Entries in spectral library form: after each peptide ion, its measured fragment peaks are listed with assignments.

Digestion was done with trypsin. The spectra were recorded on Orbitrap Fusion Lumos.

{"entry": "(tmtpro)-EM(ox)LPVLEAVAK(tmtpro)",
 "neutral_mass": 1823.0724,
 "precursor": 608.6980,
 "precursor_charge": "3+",
 "mz_array": [694.375,522.356,451.319,890.495,226.818,581.291,396.218,621.424,445.752,169.133,243.133,431.753,692.463,666.380,347.691,239.095,291.150,434.256,439.253,197.128,502.292,225.042,630.376,226.833,821.505,1003.579,862.503,826.497,221.084,314.170,385.748,305.214,395.228,948.529,791.429,227.039,241.091,394.727,299.061,517.294],
 "intensity_array": [999,853,523,456,381,314,270,259,218,202,154,149,139,128,113,106,105,104,101,91,91,90,85,81,75,70,68,64,55,54,52,51,51,51,51,45,44,43,39,38],
 "ann": ["b3","y2","y1","b5","","b2","","y3","","PV-CO internal","LE internal","","y4","a3","","","","b1","PVLE internal","PV internal","","","b3-CH4SO","","y5","b6","a5","b5-CH4SO","","LEA internal","","whole tag","","","b4","","","","","b2-CH4SO"]}
ID confidence: 0.99

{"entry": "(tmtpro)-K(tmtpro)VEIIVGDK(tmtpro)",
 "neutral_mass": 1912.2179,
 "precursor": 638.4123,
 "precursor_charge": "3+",
 "mz_array": [877.049,880.055,483.317,539.859,623.367,596.401,879.555,1119.590,1115.583,876.549,722.435,451.320,226.825,879.051,1591.956,1121.601,1603.987,230.169,835.520,1602.984,1590.951,646.437,645.935,789.409,369.261,418.795,582.401,566.345,525.862,732.460,805.506,305.213,1077.647,902.495,965.627,1191.790,1599.967,948.604,1031.658,731.959],
 "intensity_array": [999,804,796,676,635,627,609,513,503,497,469,465,359,330,323,277,255,237,228,215,188,186,168,167,158,150,147,142,141,137,131,123,118,113,104,97,96,89,89,87],
 "ann": ["","","b3^2","b4^2","y3","b5^2","","","","","y4","y1","","","","","","","y5","","","b6^2+i","b6^2","","b1^2","b2^2","","y2","","b8^2+i","","whole tag","y7","","b3","b5","","y6","","b8^2"]}
ID confidence: 0.99

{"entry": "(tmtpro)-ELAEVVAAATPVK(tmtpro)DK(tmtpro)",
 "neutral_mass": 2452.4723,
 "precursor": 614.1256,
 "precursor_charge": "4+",
 "mz_array": [747.419,597.888,846.487,423.748,473.282,648.411,618.378,451.319,226.826,683.930,499.828,719.449,547.341,508.801,754.967,374.214,1034.632,566.346,1033.631,945.553,398.928,674.926,745.961,434.257,549.361,818.495,580.361,388.288,1039.646,357.066,226.810,710.447,305.215,309.692,804.500,1016.597,1135.690,1205.718,1037.643,1134.685],
 "intensity_array": [999,796,577,346,276,251,217,208,187,161,138,138,134,119,118,118,103,102,102,87,76,71,63,62,61,59,56,53,53,52,52,50,44,37,36,34,31,31,30,28],
 "ann": ["b4","y5^2","b5","","","y6^2","b3","y1","","y7^2","y3^2","y8^2","b2","","y9^2","","","y2","","b6","y5^3","y7-H2O^2","y9-H2O^2","b1","y4^2","parent^3","","","","","","y8-H2O^2","whole tag","","y10^2","b7","","","",""]}
ID confidence: 0.99

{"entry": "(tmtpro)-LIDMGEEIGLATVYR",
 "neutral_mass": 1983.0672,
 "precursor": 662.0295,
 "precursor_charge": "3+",
 "mz_array": [779.438,646.409,834.470,609.333,1092.555,777.449,963.511,892.522,418.298,538.297,531.382,722.418,226.821,187.071,321.155,417.739,1021.563,338.181,175.118,259.092,437.250,390.302,1064.560,325.185,1262.657,316.113,171.112,424.255,935.513,241.082,761.429,298.103,749.454,389.228,254.150,1004.556,1208.628,482.261,305.215,215.139],
 "intensity_array": [999,796,363,352,342,322,313,241,234,225,220,194,185,138,115,113,93,92,88,72,65,59,54,50,48,45,45,41,40,40,37,37,36,34,33,32,31,30,30,30],
 "ann": ["y7","b3","b5","y5","b7","b4","b6","y8","b1","y4","b2","y6","","GE internal","y2-NH3","","y9","y2","y1","EE internal","y3","a1","a7","","b9","GEE internal","IG internal","","a6","EE-H2O internal","y7-H2O","GEE-H2O internal","a4","","","","","","whole tag",""]}
ID confidence: 0.99